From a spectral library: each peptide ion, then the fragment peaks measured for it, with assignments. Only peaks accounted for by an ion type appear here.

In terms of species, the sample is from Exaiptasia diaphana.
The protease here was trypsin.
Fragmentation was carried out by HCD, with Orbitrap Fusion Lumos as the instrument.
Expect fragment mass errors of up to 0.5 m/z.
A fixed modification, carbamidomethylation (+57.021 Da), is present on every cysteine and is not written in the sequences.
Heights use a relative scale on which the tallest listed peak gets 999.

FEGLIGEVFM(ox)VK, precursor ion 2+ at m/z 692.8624
129.2 513 y1-H2O
147.1 246 y1
229.2 263 y2-NH3
249.2 700 a2
259.1 219 b2-H2O
277.2 593 b2
334.3 999 b3
393.2 230 y3
419.3 447 a4
447.3 357 b4
532.4 233 a5
540.4 333 y4
817.5 214 a8
825.4 809 y7
826.5 365 y7 iso1
938.6 531 y8
939.5 251 y8 iso1
1108.6 335 y10
Probability: 0.99